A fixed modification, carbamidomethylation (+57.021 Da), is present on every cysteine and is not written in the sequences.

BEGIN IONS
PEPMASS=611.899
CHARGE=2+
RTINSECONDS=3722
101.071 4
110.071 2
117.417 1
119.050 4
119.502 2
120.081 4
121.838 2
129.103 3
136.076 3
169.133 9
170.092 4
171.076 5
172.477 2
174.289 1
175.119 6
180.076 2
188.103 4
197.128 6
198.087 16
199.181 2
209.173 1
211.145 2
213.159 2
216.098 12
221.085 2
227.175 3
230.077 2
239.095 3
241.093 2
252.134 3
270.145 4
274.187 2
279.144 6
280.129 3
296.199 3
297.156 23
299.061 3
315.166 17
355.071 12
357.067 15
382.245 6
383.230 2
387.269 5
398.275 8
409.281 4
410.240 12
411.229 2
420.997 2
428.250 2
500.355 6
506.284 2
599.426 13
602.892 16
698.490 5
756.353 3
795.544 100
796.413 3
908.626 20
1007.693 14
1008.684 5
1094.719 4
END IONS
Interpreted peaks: y1 = 175.12; y2 = 274.19; y3 = 387.27; y4 = 500.36; y5 = 599.43; y6 = 698.49; y7 = 795.54; y7²⁺ = 398.28; y8 = 908.63; y9 = 1007.69; y10 = 1094.72; b2 = 216.10; b3 = 315.17; b4 = 428.25; b2-H2O = 198.09; b3-H2O = 297.16; b4-H2O = 410.24; a1 = 101.07; a2 = 188.10; precursor-H2O²⁺ = 602.89; int(PV-CO) = 169.13; int(PV) = 197.13; int(IL-CO) = 199.18; int(LP) = 211.15; int(VL) = 213.16; int(IL) = 227.18; int(VLPV) = 409.28
Top candidate: QSVLPVVILVR
Certainty: very strong
Chemical formula: C57H103N15O14; Theoretical neutral mass: 1221.7809 Da; Matched intensity: 73%; Backbone bonds with an ion: 10 of 10; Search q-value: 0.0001; Protein's organism: Mus musculus; Precursor neutral mass: 1221.783 Da

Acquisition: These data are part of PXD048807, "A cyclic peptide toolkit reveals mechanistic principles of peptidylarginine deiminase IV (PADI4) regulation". The specimen is from Mus musculus. Sample conditions: strain: E14 mouse embryonic stem cells; material: cell lysate; genotype: stable expression of human PADI4; extract: cyclic peptide pull-down. Proteolysis was carried out with trypsin. How were the spectra acquired? On Q Exactive, using HCD.